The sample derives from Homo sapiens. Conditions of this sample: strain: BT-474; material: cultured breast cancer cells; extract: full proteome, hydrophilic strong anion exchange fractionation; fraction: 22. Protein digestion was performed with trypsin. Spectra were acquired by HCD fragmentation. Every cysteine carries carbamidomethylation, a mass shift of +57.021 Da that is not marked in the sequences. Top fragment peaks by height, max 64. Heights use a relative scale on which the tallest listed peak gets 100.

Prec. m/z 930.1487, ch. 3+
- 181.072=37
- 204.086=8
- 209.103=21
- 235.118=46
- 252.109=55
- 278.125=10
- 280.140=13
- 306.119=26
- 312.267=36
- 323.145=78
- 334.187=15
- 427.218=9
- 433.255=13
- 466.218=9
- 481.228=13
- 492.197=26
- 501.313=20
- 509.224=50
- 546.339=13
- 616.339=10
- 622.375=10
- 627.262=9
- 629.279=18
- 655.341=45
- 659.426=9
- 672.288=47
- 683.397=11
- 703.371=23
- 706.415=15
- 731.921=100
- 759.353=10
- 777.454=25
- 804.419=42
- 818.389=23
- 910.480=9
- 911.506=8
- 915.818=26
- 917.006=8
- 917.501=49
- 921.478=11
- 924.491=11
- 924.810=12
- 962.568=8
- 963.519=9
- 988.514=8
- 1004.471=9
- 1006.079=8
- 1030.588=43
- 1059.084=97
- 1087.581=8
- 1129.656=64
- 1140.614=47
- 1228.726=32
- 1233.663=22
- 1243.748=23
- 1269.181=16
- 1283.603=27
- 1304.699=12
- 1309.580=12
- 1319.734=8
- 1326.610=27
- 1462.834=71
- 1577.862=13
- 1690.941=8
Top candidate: [Carbamyl]-HAAWYPSEILDPHVVLLTSDNVIR
Conf.: very strong
Other contenders: none close
Mods: carbamylation on the N-terminus
Mass error: -3.6 ppm
Share of listed intensity explained: 68%
Bonds covered: 17 of 23
Protein match: Nuclear pore complex protein Nup88 (NUP88, Q99567)
Protein positions: 175-198
Taxon: Homo sapiens
Measured neutral mass: 2787.424 Da
Order taken from the database: P6-I9, N21-R24
Annotation: 501.313 -> y4, 616.339 -> y5, 703.371 -> y6, 804.419 -> y7, 917.501 -> y8, 1030.588 -> y9, 1129.656 -> y10, 1228.726 -> y11, 683.397 -> y12 2+, 1462.834 -> y13, 731.921 -> y13 2+, 1577.862 -> y14, 1690.941 -> y15, 1059.084 -> y19 2+, 1140.614 -> y20 2+, 1233.663 -> y21 2+, 1269.181 -> y22 2+, 1304.699 -> y23 2+, 181.072 -> b1, 252.109 -> b2, 323.145 -> b3, 509.224 -> b4, 672.288 -> b5, 1326.610 -> b11, 481.228 -> a4, 235.118 -> int PH, 334.187 -> int PHV, 427.218 -> int PSEI, 433.255 -> int PHVV, 546.339 -> int PHVVL, 659.426 -> int PHVVLL